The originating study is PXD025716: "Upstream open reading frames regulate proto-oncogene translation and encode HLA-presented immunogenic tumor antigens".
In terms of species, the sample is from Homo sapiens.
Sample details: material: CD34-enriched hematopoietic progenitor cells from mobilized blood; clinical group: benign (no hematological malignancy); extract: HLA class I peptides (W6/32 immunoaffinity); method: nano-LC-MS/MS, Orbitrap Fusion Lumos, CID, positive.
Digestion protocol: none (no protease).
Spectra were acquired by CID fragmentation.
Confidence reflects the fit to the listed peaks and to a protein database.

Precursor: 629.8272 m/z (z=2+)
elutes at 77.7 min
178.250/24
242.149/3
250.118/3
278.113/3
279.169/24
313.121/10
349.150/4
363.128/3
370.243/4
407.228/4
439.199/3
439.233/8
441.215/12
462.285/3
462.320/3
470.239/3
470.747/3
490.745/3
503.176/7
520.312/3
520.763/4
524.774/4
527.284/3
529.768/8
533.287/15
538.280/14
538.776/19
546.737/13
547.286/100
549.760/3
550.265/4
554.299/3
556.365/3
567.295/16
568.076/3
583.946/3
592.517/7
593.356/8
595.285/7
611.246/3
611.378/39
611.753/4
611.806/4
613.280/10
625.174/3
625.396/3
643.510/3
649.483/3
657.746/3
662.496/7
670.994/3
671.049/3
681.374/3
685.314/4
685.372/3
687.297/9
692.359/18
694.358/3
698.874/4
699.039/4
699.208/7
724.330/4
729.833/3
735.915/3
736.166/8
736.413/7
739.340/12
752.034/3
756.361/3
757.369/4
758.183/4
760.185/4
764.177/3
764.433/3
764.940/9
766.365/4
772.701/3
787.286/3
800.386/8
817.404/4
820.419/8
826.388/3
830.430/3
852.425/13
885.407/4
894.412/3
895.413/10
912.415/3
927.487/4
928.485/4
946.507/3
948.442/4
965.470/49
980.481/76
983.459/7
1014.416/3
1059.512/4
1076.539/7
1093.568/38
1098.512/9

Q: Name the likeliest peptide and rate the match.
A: KYFQGDLQLF (high)

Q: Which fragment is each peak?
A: b9^2 at 547.286; b8 at 980.481; b9 at 1093.568; y2 at 279.169; b9-NH3^2 at 538.776; y6 at 692.359; b4 at 567.295; b9-H2O^2 at 538.280; b7 at 852.425; b6 at 739.340; b3 at 439.233; y7 at 820.419; b9-NH3 at 1076.539; y3 at 407.228; b4-NH3 at 550.265; y4 at 520.312; b8^2 at 490.745; LQ internal at 242.149; YFQ internal at 439.199

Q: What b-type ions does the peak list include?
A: b3, b4, b6, b7, b8 and b9.